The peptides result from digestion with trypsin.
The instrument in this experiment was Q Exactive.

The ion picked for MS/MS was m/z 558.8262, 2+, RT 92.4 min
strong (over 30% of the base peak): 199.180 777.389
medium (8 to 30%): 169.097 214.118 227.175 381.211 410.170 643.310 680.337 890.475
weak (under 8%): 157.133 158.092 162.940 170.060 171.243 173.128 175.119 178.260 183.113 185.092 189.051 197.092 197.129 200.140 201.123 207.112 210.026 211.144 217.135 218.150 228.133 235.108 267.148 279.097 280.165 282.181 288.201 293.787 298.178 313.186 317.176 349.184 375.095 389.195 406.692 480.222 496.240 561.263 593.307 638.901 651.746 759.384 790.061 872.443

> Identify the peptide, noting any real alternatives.
1. LILPSLMSSR: 0.99

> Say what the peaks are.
{"y1-NH3": 158.092, "internal SL-CO": 173.128, "y1": 175.119, "internal SL-H2O": 183.113, "internal PS": 185.092, "a2": 199.180, "internal SL": 201.123, "internal LP": 211.144, "b2": 227.175, "internal LPS-H2O": 280.165, "internal LPS": 298.178, "y3": 349.184, "y7++": 389.195, "y4": 480.222, "y5": 593.307, "y6": 680.337, "y7-H2O": 759.384, "y7": 777.389, "y8": 890.475}

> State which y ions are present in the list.
y1, y3, y4, y5, y6, y7 and y8.

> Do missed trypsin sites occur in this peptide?
No, none.

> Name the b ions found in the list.
b2.